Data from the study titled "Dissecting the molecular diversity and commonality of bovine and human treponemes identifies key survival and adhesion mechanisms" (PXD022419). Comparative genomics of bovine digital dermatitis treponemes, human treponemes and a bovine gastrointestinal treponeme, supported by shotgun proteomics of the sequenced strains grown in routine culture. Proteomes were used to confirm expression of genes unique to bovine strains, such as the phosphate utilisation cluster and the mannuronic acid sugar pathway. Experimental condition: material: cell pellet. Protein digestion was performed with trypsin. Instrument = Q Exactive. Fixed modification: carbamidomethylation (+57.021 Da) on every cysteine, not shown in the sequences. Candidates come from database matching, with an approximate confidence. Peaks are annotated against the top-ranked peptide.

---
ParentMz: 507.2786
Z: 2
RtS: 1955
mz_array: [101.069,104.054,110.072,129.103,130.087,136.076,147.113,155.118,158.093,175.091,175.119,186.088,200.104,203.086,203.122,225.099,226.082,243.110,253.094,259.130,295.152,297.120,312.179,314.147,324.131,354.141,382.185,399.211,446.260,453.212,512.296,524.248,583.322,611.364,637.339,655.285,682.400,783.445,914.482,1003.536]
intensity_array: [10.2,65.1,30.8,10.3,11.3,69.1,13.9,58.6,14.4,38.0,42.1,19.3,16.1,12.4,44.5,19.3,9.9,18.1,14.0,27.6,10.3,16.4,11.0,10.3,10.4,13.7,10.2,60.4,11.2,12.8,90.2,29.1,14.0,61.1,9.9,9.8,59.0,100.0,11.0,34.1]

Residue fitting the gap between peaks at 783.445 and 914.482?
A residue mass of 131.040, that of methionine (M), matches the observed gap of 131.037.

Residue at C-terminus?
Lysine, written K.

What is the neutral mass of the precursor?
First m/z − 1.00728, then × 2: 1012.543 Da.

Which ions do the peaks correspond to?
y1 +K 147.113
y4 +DAI 446.260
y5 +H 583.322
y7 +SL 783.445
y8 +M 914.482
y1-H2O 129.103
y1-NH3 130.087
a2 203.122
int. HDA 324.131
int. SLHD 453.212
Imm-M 104.054
Imm-H 110.072

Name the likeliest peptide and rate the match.
1) VMSLHDAIK (0.99)
Another precursor seems to contribute: MAQNAGYTAVISHR/3 at m/z 506.92, with y1 175.119, b2 203.086, y2 312.179, y3 399.211, y4 512.296, y5 611.364, y6 682.400, y9 1003.536